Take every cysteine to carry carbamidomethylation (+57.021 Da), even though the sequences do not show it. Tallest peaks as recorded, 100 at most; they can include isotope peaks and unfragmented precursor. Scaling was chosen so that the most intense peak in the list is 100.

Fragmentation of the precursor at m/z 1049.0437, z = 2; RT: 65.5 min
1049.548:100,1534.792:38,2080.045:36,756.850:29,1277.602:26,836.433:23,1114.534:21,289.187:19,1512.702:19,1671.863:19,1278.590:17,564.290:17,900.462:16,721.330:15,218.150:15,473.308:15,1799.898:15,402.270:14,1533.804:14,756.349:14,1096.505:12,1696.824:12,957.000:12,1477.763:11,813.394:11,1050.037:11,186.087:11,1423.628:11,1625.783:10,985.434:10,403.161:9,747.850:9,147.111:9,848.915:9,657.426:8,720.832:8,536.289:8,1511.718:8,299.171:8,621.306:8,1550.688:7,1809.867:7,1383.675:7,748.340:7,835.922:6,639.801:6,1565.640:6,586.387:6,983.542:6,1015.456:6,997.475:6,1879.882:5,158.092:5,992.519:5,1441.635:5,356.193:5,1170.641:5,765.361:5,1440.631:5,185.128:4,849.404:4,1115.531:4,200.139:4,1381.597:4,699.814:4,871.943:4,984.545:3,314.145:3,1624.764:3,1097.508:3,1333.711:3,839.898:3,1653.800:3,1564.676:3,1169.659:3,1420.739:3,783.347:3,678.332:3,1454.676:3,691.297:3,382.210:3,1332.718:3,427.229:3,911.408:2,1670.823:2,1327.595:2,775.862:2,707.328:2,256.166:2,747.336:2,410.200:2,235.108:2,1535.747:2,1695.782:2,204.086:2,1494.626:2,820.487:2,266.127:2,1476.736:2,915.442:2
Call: NAIGAHGGSYSVYYALALAAK (very high, 99%)
Modified residues: none
Precursor mass error: +1.8 ppm
Bond coverage: 19 of 20
From protein: GTP cyclohydrolase II (SMACR_07018, A0A8S8ZCW7)
Measured neutral mass: 2096.073 Da
Identified fragments: 147.111 -> y1; 158.092 -> a2; 185.128 -> AI internal; 186.087 -> b2; 200.139 -> y2-H2O; 218.150 -> y2; 235.108 -> YA internal; 256.166 -> ALA internal; 289.187 -> y3; 299.171 -> b3; 356.193 -> b4; 402.270 -> y4; 410.200 -> b5-NH3; 427.229 -> b5; 473.308 -> y5; 536.289 -> a6; 564.290 -> b6; 586.387 -> y6; 621.306 -> b7; 657.426 -> y7; 678.332 -> b8; 720.832 -> b14(2+); 747.336 -> b15-H2O(2+); 747.850 -> b15-NH3(2+); 748.340 -> b9-NH3; 756.349 -> b15(2+); 765.361 -> b9; 820.487 -> y8; 835.922 -> y16(2+); 839.898 -> b17-NH3(2+); 911.408 -> b10-NH3; 983.542 -> y9; 984.545 -> y9 isotope; 1015.456 -> b11; 1096.505 -> b12-H2O; 1097.508 -> b12-H2O isotope; 1114.534 -> b12; 1115.531 -> b12 isotope; 1169.659 -> y11; 1277.602 -> b13; 1332.718 -> y12; 1333.711 -> y12 isotope; 1423.628 -> b14-NH3; 1440.631 -> b14; 1441.635 -> b14 isotope; 1511.718 -> b15; 1533.804 -> y15; 1624.764 -> b16; 1653.800 -> y16-NH3; 1670.823 -> y16; 1695.782 -> b17

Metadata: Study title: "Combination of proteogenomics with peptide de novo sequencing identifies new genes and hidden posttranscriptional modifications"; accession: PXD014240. Organism of origin: Sordaria macrospora. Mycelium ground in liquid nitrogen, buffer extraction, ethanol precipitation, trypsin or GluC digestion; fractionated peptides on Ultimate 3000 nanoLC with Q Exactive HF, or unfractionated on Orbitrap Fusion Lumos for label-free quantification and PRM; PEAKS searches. Recorded for this sample: strain: R19027 (wild type); genotype: wild type; genome: PRJNA391581; material: mycelium; time: 7 days; medium: BMM liquid medium; method: trypsin digestion, pH 8. The proteins had been digested by trypsin.